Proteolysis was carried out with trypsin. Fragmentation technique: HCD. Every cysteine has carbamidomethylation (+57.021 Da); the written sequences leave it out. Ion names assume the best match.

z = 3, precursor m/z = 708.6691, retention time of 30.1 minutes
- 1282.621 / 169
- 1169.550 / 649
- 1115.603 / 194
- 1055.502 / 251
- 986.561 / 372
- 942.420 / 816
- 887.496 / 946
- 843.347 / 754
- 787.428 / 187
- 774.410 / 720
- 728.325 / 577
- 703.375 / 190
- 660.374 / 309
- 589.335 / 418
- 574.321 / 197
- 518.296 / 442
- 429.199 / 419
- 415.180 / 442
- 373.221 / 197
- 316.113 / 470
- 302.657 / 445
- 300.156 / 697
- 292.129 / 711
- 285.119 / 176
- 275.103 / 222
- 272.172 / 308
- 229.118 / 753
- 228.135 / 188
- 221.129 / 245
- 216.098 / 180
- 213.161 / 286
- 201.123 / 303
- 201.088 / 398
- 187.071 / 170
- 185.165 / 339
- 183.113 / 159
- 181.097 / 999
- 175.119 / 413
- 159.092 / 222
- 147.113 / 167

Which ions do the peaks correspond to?
175.119 (y1 +R); 728.325 (y5); 843.347 (y6 +D); 942.420 (y7 +V); 1055.502 (y8 +I); 1169.550 (y9 +N); 1282.621 (y10 +I); 292.129 (b2 +YQ); 275.103 (b2-NH3)

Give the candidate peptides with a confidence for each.
YQTFSNTINIVDQCHQR
Match confidence: confident
Likely also present: IDAEVLNAAGSNLK (2+), giving 147.113 (y1); 229.118 (b2); 300.156 (b3); 429.199 (b4); 518.296 (y5); 774.410 (y8); 887.496 (y9); 986.561 (y10); 1115.603 (y11)